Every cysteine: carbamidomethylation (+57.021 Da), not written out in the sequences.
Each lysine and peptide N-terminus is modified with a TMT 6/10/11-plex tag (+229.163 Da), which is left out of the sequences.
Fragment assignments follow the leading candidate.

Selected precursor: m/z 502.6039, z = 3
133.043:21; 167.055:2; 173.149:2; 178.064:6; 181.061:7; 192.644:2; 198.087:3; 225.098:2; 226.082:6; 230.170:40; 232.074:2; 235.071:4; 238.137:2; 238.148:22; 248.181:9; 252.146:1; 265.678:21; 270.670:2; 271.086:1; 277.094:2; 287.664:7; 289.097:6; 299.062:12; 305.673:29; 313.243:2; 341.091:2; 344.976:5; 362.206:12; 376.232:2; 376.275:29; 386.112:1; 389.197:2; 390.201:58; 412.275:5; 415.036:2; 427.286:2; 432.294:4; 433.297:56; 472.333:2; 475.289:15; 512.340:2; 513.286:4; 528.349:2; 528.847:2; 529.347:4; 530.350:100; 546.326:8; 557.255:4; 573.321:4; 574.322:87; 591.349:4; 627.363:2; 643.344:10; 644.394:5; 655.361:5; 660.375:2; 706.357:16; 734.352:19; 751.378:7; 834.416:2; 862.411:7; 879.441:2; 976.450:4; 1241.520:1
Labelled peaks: y1 = 376.28; y2 = 433.30; y3 = 530.35; y3 2+ = 265.68; y4 = 644.39; b1 = 390.20; b3 = 574.32; b4 = 734.35; b5 = 862.41; b6 = 976.45; y3-H2O = 512.34; y4-NH3 = 627.36; a1 = 362.21; a2 = 475.29; a3 = 546.33; a4 = 706.36; a5 = 834.42; int. AC = 232.07; int. CQ = 289.10; C(cam) immonium = 133.04; whole tag = 230.17
Putative peptide: CIACQNPGK (confidence 0.99)
PTMs: only the fixed ones | Monoisotopic mass: 1504.7896 Da | Mass error: +0.2 ppm | Cleavages seen: 7 of 8 | From protein: E3 SUMO-protein ligase RanBP2 (RANBP2, P49792) | Precursor neutral mass: 1504.790 Da | Order not fixed by the main ion series: I2-A3

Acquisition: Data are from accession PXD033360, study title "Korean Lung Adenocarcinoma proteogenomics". The origin of the sample is Homo sapiens. Sample conditions: material: lung tissue; clinical group: never-smoker lung adenocarcinoma without EGFR or ALK alteration; extract: tryptic peptides, high-pH reversed-phase fraction, global proteome; fraction: 3. Cleavage enzyme: trypsin. Tandem mass spectra were obtained on Q Exactive by means of HCD fragmentation.